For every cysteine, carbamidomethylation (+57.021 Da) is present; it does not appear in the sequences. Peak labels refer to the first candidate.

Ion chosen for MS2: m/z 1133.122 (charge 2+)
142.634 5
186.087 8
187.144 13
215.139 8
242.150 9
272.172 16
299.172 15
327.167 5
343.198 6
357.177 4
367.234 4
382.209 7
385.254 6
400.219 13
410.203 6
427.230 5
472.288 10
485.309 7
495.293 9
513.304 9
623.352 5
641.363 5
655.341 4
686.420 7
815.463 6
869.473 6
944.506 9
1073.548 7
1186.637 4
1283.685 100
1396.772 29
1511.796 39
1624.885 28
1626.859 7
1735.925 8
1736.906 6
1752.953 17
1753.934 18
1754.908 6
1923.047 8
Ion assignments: 272.172 y2, 385.254 y3, 472.288 y4, 686.420 y6, 815.463 y7, 944.506 y8, 1073.548 y9, 1186.637 y10, 1283.685 y11, 1396.772 y12, 1511.796 y13, 1624.885 y14, 1752.953 y15, 1923.047 y17, 215.139 b2, 343.198 b3, 400.219 b4, 513.304 b5, 641.363 b6, 869.473 b8, 1735.925 y15-NH3, 382.209 b4-H2O, 495.293 b5-H2O, 623.352 b6-H2O, 187.144 a2, 485.309 a5, 186.087 int QG, 242.150 int LQ, 299.172 int LQG, 357.177 int QLD, 427.230 int QGLQ
Best hit: TLQGLQLDLPLEEETLSLPR [almost certain]
PTMs: none | Calculated monoisotopic mass: 2264.2264 Da | Share of listed intensity explained: 87% | Taxon: Homo sapiens | Residues whose order the peaks leave open: T1-L2, T15-L16, P19-R20

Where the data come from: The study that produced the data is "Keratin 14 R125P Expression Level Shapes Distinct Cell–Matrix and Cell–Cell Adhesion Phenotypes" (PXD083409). Sampled organism(s): Homo sapiens. The sample: material: integrin adhesion complexes from keratinocytes; time: 72 h culture; extract: DTBP-crosslinked integrin adhesion complex isolation, in-gel trypsin digestion. The proteins were cleaved with trypsin. For these measurements the instrument was Q Exactive HF.